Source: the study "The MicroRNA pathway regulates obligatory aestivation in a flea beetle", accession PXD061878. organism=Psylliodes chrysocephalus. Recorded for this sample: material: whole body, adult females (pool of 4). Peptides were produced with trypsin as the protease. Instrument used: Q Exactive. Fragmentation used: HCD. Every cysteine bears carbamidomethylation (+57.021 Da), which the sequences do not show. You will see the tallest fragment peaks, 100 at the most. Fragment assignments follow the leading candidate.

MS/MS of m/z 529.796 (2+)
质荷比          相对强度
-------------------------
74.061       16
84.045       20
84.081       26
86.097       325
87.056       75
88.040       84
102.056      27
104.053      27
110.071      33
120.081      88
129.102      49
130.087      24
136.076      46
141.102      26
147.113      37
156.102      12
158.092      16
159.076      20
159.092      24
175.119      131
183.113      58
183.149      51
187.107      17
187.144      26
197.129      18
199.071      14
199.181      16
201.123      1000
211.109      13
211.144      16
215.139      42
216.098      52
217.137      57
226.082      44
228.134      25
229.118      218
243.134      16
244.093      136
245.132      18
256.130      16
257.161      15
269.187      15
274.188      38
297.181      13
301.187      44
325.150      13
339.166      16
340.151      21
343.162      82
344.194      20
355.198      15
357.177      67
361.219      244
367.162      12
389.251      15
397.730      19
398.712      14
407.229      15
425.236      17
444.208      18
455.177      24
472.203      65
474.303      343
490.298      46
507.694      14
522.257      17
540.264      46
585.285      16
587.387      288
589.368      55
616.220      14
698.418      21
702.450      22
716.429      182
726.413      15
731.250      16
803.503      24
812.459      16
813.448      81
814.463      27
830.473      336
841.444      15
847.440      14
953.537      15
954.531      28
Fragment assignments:
Imm-E-H2O	84.045
Imm-L/I	86.097
Imm-N	87.056
a1	88.040
Imm-E	102.056
y1-NH3	158.092
y1	175.119
internal-SV	187.107
a2	201.123
b2-H2O	211.109
internal-EL-CO	215.139
internal-NE-H2O	226.082
internal-LN	228.134
b2	229.118
internal-EL	243.134
internal-NE	244.093
y2-NH3	257.161
y2	274.188
b3-H2O	325.150
internal-LNE-H2O	339.166
b3	343.162
y3-NH3	344.194
internal-LNE	357.177
y3	361.219
y7-NH3++	407.229
a4	444.208
b4-NH3	455.177
b4	472.203
y4	474.303
b5	585.285
y5	587.387
y6-H2O	698.418
y6	716.429
y7-H2O	812.459
y7-NH3	813.448
y7	830.473
Likeliest peptide: DLNELLSVR
Confidence in the match: confident, 99%
Other candidates: -
PTMs: none | Molecular formula: C45H79N13O16 | Calculated mass: 1057.5768 Da | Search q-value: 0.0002 | Protein match: Uncharacterized protein (PSYICH_LOCUS12538, A0A9P0GGH5) | Organism: Psylliodes chrysocephalus | Order not fixed by the main ion series: D1-L2
Further peaks fit a co-eluting peptide: ASGDVPSAVTLVTTIR (3+), giving b2 159.076, b3 216.098, y3 389.251, y4 490.298, y5 589.368, y6 702.450, y7 803.503